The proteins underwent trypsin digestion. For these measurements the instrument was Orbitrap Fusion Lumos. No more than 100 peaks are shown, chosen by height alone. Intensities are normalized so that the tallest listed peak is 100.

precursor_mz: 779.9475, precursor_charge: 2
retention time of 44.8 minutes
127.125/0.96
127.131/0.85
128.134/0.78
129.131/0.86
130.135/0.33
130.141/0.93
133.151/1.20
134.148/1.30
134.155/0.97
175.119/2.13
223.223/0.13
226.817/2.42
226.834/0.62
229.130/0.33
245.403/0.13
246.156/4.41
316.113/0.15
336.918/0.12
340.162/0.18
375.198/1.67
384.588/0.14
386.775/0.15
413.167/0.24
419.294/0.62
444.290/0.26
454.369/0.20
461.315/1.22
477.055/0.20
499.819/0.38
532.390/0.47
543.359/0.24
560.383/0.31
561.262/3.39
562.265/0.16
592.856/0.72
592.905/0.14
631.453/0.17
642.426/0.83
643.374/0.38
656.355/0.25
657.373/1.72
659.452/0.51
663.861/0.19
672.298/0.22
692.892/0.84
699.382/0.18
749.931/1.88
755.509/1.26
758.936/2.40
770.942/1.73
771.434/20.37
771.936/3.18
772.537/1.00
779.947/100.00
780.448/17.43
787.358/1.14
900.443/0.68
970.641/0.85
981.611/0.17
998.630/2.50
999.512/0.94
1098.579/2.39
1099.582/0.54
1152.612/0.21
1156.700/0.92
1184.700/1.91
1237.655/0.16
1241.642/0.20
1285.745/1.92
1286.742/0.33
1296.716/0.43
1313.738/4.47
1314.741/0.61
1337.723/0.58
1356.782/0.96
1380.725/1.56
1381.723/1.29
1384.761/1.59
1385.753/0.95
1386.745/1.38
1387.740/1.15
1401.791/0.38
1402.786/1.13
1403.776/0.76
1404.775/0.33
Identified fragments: 127.125 (reporter ion), 127.131 (reporter ion), 128.134 (reporter ion), 129.131 (reporter ion), 130.135 (reporter ion), 130.141 (reporter ion), 133.151 (reporter ion), 134.148 (reporter ion), 134.155 (reporter ion), 175.119 (y_1), 229.130 (y_2-17), 246.156 (y_2), 316.113 (int. EGE), 375.198 (y_3), 413.167 (int. PEGE), 461.315 (b_1), 499.819 (b_6^2+), 532.390 (a_2), 543.359 (b_2-17), 560.383 (b_2), 561.262 (y_5), 562.265 (y_5 13C), 592.856 (b_8^2+), 631.453 (a_3), 642.426 (b_3-17), 657.373 (b_9^2+), 659.452 (b_3), 672.298 (y_6-18), 692.892 (b_10^2+), 755.509 (b_4-17), 770.942 (parent-18^2+), 771.434 (parent-17^2+), 771.936 (parent-17^2+ 13C), 772.537 (b_4), 779.947 (parent^2+), 780.448 (parent^2+ 13C), 787.358 (y_7), 900.443 (y_8), 970.641 (a_6), 981.611 (b_6-17), 998.630 (b_6), 999.512 (y_9), 1098.579 (y_10), 1099.582 (y_10 13C), 1156.700 (a_8), 1184.700 (b_8), 1285.745 (a_9), 1286.742 (a_9 13C), 1296.716 (b_9-17), 1313.738 (b_9), 1314.741 (b_9 13C)
Best candidate: [TMTpro]-RVVLPEGEEAR (very strong)
Modified residues: a TMTpro tag on the N-terminus | Molecular formula: C61[13C]7H116N18[15N]2O21 | Calculated mass: 1557.8799 Da | Intensity explained: 89% | Bonds covered: 8 of 10 | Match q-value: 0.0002